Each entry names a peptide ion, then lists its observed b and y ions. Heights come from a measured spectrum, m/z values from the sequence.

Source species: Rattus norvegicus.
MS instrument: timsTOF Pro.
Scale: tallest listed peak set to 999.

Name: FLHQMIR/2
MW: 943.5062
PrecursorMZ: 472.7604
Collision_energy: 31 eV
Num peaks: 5
398.219 447 b3
419.243 920 y3
547.302 999 y4
657.318 421 b5
684.361 999 y5

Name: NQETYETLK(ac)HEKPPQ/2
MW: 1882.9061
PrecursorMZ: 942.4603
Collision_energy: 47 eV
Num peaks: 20
244.129 716 y2
341.182 471 y3
372.151 556 b3
469.277 999 y4
473.199 735 b4
598.320 565 y5
636.262 424 b5
735.378 500 y6
765.305 358 b6
866.353 622 b7
905.484 452 y7
979.437 452 b8
1018.568 575 y8
1119.616 669 y9
1149.542 537 b9
1248.658 396 y10
1411.722 782 y11
1415.644 481 b11
1512.769 217 y12
1543.739 452 b12

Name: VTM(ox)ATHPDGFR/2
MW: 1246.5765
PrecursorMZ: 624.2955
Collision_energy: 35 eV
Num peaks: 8
348.159 999 b3
379.209 550 y3
591.289 571 y5
657.302 428 b6
728.347 408 y6
829.395 724 y7
900.432 204 y8
1047.468 764 y9

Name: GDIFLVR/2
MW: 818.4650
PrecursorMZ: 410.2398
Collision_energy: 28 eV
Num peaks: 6
274.187 417 y2
286.140 406 b3
387.271 662 y3
433.208 283 b4
534.340 999 y4
647.424 443 y5

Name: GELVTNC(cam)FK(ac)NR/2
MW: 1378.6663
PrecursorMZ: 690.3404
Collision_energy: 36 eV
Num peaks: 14
289.162 803 y2
300.155 833 b3
399.224 803 b4
459.267 744 y3
500.271 529 b5
606.336 343 y4
766.366 421 y5
774.345 823 b7
880.409 999 y6
921.413 362 b8
981.457 920 y7
1080.526 646 y8
1193.609 392 y9
1322.652 401 y10

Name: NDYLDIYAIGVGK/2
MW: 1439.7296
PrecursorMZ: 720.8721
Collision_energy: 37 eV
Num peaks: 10
360.224 457 y4
393.140 701 b3
473.308 584 y5
506.225 882 b4
544.345 999 y6
621.251 659 b5
707.409 106 y7
734.336 723 b6
935.520 606 y9
1048.604 701 y10

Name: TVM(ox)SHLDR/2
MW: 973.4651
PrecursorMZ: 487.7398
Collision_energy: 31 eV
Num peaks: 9
290.146 275 y2
348.159 668 b3
403.230 506 y3
540.289 450 y4
572.250 325 b5
627.321 830 y5
685.334 144 b6
774.356 999 y6
873.425 237 y7

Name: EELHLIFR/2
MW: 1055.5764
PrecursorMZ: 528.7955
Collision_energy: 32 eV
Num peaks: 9
259.092 269 b2
322.187 354 y2
435.271 533 y3
509.235 305 b4
548.355 999 y4
622.320 193 b5
685.414 408 y5
735.404 314 b6
798.498 461 y6

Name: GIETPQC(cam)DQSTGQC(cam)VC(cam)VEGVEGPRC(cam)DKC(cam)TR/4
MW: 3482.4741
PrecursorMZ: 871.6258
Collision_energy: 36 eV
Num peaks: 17
300.155 620 b3
401.203 522 b4
626.314 833 b6
639.788 280 y10^2
717.832 795 y12^2
782.354 386 y13^2
786.345 530 b7
831.888 734 y14^2
911.903 431 y15^2
961.438 356 y16^2
1029.431 999 b9
1041.453 711 y17^2
1116.463 348 b10
1133.993 696 y19^2
1184.517 310 y20^2
1228.033 272 y21^2
1274.532 250 b12

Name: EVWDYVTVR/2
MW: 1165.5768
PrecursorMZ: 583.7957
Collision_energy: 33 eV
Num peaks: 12
274.187 111 y2
375.235 193 y3
415.198 38 b3
474.303 257 y4
530.225 74 b4
637.367 676 y5
693.288 27 b5
752.394 988 y6
792.356 20 b6
893.404 68 b7
938.473 999 y7
1037.542 54 y8

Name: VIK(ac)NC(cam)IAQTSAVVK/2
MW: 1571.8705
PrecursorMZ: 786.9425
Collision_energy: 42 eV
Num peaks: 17
246.181 291 y2
345.250 180 y3
383.265 999 b3
416.287 64 y4
497.308 261 b4
503.319 122 y5
604.366 200 y6
657.339 318 b5
732.425 217 y7
770.423 329 b6
803.462 898 y8
841.460 173 b7
916.546 210 y9
969.519 152 b8
1076.577 254 y10
1190.620 163 y11
1360.725 173 y12

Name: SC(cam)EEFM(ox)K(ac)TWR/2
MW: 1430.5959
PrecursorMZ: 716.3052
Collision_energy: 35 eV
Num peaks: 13
248.070 635 b2
361.198 500 y2
377.113 999 b3
462.246 530 y3
506.155 679 b4
632.352 512 y4
653.224 382 b5
779.387 617 y5
800.259 142 b6
926.455 500 y6
1055.498 444 y7
1071.412 413 b8
1184.541 382 y8